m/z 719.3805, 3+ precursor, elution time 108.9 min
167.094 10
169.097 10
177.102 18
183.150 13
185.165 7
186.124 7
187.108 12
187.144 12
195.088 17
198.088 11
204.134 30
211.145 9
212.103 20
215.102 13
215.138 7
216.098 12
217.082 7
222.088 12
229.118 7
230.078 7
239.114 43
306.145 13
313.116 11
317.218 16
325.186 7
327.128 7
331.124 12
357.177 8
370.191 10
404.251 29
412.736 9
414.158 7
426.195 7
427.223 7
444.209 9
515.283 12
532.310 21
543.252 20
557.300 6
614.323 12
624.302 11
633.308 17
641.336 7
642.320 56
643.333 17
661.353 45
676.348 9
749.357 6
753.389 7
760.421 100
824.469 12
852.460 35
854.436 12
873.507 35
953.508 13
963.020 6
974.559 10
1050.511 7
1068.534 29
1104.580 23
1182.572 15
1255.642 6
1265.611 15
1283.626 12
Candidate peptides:
1. VDGN(+0.98)RVPITDNTIVEQSLGK, probable
Modified residues: deamidation on N4 | Formula: C91H154N26O34 | Calculated monoisotopic mass: 2155.1121 Da | Error: +3.5 ppm | Share of listed intensity explained: 69% | Bond coverage: 15 of 19 | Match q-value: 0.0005 | From protein: Large ribosomal subunit protein uL30 (rpl-7, O01802) | Protein positions: 158-177 | Species: Caenorhabditis elegans | Measured neutral mass: 2155.120 Da | Order not shown by the fragments: V1-D2, G3-R5, G19-K20
Ions assigned: internal PI-CO = 183.150 | y2-H2O = 186.124 | a2 = 187.108 | internal IT-CO = 187.144 | internal NT-H2O = 198.088 | y2 = 204.134 | internal PI = 211.145 | b2 = 215.102 | internal IT = 215.138 | internal NT = 216.098 | internal TD = 217.082 | internal VE = 229.118 | internal DN = 230.078 | internal TDN-H2O = 313.116 | y3 = 317.218 | internal TDN = 331.124 | internal VEQ = 357.177 | b7^2 = 370.191 | y4 = 404.251 | internal ITDN = 444.209 | y5-NH3 = 515.283 | y5 = 532.310 | b5 = 543.252 | a6 = 614.323 | b12-H2O^2 = 633.308 | b6 = 642.320 | y6 = 661.353 | y7 = 760.421 | a8 = 824.469 | b8 = 852.460 | y8 = 873.507 | b9 = 953.508 | y9 = 974.559 | b10 = 1068.534 | b11 = 1182.572 | b12-H2O = 1265.611 | b12 = 1283.626

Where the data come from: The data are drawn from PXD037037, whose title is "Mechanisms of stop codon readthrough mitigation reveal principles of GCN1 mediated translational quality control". Organisms in this study: Caenorhabditis elegans and Homo sapiens. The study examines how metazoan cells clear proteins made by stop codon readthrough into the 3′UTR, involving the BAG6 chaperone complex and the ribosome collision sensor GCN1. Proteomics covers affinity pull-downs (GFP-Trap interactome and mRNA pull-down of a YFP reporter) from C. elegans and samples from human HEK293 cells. The protein sample was treated with trypsin for digestion. Instrument and fragmentation method: Q Exactive HF, HCD.